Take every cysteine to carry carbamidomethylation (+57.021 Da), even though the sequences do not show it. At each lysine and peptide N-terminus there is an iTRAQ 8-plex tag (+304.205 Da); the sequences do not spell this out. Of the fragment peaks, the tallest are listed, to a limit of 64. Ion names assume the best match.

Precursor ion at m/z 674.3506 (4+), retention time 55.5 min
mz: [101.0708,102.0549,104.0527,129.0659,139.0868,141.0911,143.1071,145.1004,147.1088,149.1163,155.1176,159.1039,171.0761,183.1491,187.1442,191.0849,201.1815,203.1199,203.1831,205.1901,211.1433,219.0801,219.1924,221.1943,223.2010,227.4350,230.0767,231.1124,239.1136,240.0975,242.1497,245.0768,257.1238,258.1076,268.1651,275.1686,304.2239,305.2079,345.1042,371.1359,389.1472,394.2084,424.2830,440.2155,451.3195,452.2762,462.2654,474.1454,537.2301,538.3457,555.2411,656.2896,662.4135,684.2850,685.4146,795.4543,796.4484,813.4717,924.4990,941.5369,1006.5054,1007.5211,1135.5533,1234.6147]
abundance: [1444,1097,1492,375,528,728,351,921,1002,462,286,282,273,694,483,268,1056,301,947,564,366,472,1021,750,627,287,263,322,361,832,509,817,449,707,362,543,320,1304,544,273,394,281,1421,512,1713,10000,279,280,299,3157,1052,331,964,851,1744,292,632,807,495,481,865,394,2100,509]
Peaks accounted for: 451.32 -> y1; 538.35 -> y2; 685.41 -> y3; 813.47 -> y4; 941.54 -> y5; 452.28 -> b1; 662.41 -> b3; 1006.51 -> b7; 1135.55 -> b8; 1234.61 -> b9; 795.45 -> y4-H2O; 796.45 -> y4-NH3; 924.50 -> y5-NH3; 462.27 -> y5-H2O++; 424.28 -> a1; 183.15 -> int. PL-CO; 191.08 -> int. MS-CO; 203.12 -> int. VM-CO; 211.14 -> int. PL; 219.08 -> int. MS; 230.08 -> int. GGD; 231.11 -> int. VM; 242.15 -> int. LQ; 245.08 -> int. DE; 257.12 -> int. QQ; 268.17 -> int. PLG; 345.10 -> int. GGDD; 555.24 -> int. PLGGDD; 101.07 -> immonium Q; 102.05 -> immonium E; 104.05 -> immonium M; 305.21 -> tag ion
Top candidate: FPLGGDDEVMSSTLQQFSK
Probability correct: 0.99
Modified residues: only the fixed ones
Molecular formula: C105[13C]14H188N28[15N]2O38S
Precursor mass error: -3.7 ppm
Intensity explained: 68%
Bond coverage: 10 of 18
Neutral mass: 2693.373 Da

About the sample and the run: organism=Capra hircus. Sample details: strain: Anhui white goat; material: ovary; itraq mix: prepubertal and pubertal ovaries. Digestion enzyme: trypsin. What were the spectra measured on? Q Exactive HF.